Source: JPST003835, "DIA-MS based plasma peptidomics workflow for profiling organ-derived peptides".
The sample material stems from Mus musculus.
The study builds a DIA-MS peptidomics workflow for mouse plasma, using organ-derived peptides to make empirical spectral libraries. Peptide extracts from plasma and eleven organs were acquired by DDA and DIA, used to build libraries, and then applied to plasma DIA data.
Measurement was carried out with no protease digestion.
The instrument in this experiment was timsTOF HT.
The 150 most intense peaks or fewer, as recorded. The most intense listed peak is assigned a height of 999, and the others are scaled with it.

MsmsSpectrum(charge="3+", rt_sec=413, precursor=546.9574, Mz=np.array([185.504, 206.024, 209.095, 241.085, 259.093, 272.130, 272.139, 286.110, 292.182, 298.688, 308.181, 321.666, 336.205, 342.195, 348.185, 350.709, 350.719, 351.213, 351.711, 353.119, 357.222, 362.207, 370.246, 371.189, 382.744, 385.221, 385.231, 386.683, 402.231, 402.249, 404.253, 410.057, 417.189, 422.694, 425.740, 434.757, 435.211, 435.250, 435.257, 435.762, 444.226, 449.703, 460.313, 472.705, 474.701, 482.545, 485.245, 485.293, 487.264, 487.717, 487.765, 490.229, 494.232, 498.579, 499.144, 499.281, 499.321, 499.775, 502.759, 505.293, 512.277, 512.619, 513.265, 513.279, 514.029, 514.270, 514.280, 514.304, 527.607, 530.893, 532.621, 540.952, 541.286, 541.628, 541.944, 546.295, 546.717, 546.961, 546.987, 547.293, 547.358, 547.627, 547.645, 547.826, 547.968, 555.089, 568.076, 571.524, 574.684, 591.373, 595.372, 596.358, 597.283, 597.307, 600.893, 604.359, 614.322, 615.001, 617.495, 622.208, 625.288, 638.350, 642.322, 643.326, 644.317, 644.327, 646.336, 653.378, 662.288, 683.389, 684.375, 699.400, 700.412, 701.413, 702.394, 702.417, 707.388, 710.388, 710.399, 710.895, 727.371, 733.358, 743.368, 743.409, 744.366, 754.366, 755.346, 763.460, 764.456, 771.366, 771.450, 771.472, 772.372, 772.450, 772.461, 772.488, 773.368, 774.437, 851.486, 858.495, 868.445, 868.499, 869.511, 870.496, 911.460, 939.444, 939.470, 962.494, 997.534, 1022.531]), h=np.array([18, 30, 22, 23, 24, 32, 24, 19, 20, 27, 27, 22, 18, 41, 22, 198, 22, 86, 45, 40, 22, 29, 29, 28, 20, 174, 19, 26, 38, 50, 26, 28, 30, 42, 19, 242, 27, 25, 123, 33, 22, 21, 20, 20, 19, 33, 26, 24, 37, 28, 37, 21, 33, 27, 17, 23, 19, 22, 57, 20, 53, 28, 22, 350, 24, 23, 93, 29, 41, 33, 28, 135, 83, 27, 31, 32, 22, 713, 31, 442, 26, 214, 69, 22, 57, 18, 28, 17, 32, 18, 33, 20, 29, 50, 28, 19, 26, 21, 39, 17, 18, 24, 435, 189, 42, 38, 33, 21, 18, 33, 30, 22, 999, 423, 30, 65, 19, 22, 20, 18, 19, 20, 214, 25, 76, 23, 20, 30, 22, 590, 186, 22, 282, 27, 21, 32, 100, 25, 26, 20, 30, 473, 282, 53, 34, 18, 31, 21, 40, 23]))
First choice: RDLQEEPAPVRKNS
Certainty: 99%
Close rivals: none in contention
Modified residues: none
Elemental formula: C68H115N23O24
Theoretical neutral mass: 1637.8485 Da
Explained intensity: 70%
Backbone bonds with an ion: 9 of 13
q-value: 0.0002
Organism: Mus musculus
Observed mass: 1637.850 Da
What each peak is:
700.41 → y6
546.96 → precursor(3+)
771.37 → b6
868.50 → y8
547.29 → precursor(3+) isotope
642.32 → b5
701.41 → y6 isotope
513.28 → b4
772.37 → b6 isotope
434.76 → y8(2+)
547.63 → precursor(3+) 2nd isotope
743.37 → a6
350.71 → y6(2+)
643.33 → b5 isotope
771.45 → y7
385.22 → b3
540.95 → precursor-H2O(3+)
435.26 → y8(2+) isotope
514.28 → b4 isotope
351.21 → y6(2+) isotope
541.29 → precursor-H2O(3+) isotope
744.37 → a6 isotope
702.42 → y6 2nd isotope
351.71 → y6(2+) 2nd isotope
342.20 → y6-NH3(2+)
997.53 → y9
644.33 → b5 2nd isotope
487.26 → y4-NH3
911.46 → a8
646.34 → b11(2+)
435.76 → y8(2+) 2nd isotope
595.37 → int(PVRKN)
683.39 → y6-NH3
939.47 → b8
684.38 → y12(2+)
772.45 → y7 isotope
851.49 → y8-NH3
259.09 → int(EE)
272.14 → b2
499.28 → y9(2+)
321.67 → b5(2+)
348.19 → y3
357.22 → a3
710.39 → b12(2+)
733.36 → y13-NH3(2+)
625.29 → b5-NH3
710.90 → b12(2+) isotope